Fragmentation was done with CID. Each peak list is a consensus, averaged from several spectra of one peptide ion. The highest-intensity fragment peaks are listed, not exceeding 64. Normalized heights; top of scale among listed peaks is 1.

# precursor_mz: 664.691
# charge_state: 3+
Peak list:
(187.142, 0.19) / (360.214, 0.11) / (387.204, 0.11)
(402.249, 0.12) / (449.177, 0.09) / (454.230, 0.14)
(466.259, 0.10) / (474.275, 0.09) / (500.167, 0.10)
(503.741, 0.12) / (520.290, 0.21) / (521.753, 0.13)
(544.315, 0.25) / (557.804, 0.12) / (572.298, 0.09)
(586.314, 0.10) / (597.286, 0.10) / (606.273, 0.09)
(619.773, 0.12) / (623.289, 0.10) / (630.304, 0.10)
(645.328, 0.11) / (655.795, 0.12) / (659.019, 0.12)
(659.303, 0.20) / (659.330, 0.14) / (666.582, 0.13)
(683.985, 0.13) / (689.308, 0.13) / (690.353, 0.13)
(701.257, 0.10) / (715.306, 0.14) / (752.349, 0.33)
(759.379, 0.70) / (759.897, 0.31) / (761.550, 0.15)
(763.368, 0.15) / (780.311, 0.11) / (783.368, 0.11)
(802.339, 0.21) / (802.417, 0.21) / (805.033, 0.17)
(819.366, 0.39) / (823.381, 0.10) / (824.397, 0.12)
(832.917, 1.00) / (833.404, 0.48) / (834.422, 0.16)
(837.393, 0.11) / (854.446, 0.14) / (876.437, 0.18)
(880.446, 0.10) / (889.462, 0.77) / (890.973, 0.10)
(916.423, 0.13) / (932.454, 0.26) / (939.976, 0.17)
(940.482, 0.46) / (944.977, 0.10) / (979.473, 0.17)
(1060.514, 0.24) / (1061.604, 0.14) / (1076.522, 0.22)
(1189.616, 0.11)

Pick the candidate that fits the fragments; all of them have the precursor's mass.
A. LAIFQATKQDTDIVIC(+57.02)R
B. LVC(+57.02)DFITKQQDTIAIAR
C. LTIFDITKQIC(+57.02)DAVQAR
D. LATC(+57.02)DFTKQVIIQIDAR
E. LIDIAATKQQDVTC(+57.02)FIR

Result: C, LTIFDITKQIC(+57.02)DAVQAR. How many b and y ions does each candidate match? 2 for A, 1 for B, 10 for C, 3 for D and 1 for E.

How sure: high
Annotation:
* 832.917 = y(14)++
* 889.462 = y(15)++
* 759.379 = y(13)++
* 819.366 = y(7)+
* 932.454 = y(8)+
* 544.315 = y(5)+
* 1060.514 = y(9)+
* 802.339 = y(7)-NH3+
* 187.142 = a(2)+
* 939.976 = y(16)++
* 659.330 = y(6)+
* 521.753 = y(9)-H2O++
* 659.019 = precursor-NH3+++
* 824.397 = y(14)-NH3++
* 645.328 = y(11)++
* 880.446 = y(15)-H2O++
* 572.298 = b(5)-H2O+